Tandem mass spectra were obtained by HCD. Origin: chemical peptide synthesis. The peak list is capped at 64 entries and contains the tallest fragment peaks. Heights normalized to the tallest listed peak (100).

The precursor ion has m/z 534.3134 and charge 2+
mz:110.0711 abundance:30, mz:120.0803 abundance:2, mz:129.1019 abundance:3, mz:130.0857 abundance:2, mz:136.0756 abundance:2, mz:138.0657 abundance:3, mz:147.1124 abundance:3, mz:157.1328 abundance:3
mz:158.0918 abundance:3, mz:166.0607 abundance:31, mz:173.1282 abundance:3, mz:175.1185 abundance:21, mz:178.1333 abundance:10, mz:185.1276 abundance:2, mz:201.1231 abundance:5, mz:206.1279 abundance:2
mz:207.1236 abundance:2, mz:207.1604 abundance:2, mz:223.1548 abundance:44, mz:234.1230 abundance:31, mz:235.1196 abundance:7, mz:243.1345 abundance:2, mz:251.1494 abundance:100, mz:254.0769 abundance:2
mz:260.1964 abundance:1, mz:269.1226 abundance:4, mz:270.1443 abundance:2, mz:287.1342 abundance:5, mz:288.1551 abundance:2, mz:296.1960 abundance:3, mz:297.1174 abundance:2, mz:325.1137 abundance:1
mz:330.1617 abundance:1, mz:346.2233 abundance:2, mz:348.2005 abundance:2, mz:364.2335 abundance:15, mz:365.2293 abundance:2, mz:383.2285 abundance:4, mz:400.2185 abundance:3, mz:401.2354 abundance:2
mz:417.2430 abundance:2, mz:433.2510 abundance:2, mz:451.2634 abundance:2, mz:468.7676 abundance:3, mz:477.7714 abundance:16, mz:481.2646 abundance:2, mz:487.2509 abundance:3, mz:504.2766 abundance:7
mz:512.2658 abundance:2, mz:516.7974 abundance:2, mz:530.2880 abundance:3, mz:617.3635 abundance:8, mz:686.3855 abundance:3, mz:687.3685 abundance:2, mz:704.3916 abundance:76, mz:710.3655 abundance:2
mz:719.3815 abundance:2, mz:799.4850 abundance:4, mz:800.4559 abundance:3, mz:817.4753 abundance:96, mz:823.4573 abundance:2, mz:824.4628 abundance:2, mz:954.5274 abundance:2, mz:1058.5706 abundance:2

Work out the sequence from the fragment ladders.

A neutral mass of 1066.612 Da follows from the precursor at m/z 534.3134 with charge 2+.

The y ladder begins at 19.018 (water plus a proton) and is read from the C-terminus:
y1 175.1185: +156.1007 = R
y3 417.2430: +242.1245 = possibly E + L/I, or K + N (order not shown)
y4 504.2766: +87.0336 = S
y5 617.3635: +113.0869 = L/I
y6 704.3916: +87.0281 = S
y7 817.4753: +113.0837 = L/I
y8 954.5274: +137.0521 = H
Between the last y ion and the whole peptide (MH+): 113.09 = L/I

b ions, from the N-terminus, starting at a proton (1.007):
b2 251.1494: +250.1421 = possibly H + L/I (order not shown)
b3 364.2335: +113.0841 = L/I
b4 451.2634: +87.0299 = S

These singly charged ions give only part of the sequence: LHLSLS{242.1245}R. Each L may be isoleucine.

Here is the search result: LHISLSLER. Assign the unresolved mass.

LE accounts for the 242.1245 gap (calc. 242.127).
Its calculated mass is 1066.613 Da, and the precursor gives 1066.612.

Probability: 99%
Assigned peaks: y(1) +R = 175.1185, y(3) +LE = 417.2430, y(4) +S = 504.2766, y(5) +L = 617.3635, y(6) +S = 704.3916, y(7) +I = 817.4753, y(8) +H = 954.5274, y(8)++ = 477.7714, b(2) +LH = 251.1494, b(3) +I = 364.2335, b(4) +S = 451.2634, y(1)-NH3 = 158.0918, y(2)-NH3 = 287.1342, y(3)-NH3 = 400.2185, y(4)-NH3 = 487.2509, y(6)-H2O = 686.3855, y(6)-NH3 = 687.3685, y(7)-NH3 = 800.4559, y(8)-H2O++ = 468.7676, b(3)-H2O = 346.2233, b(4)-H2O = 433.2510, a(2) = 223.1548, internal IS-CO = 173.1282, internal IS = 201.1231, internal LE = 243.1345, internal SLS-H2O = 270.1443, internal SLS = 288.1551, internal ISLS = 401.2354, immonium H = 110.0711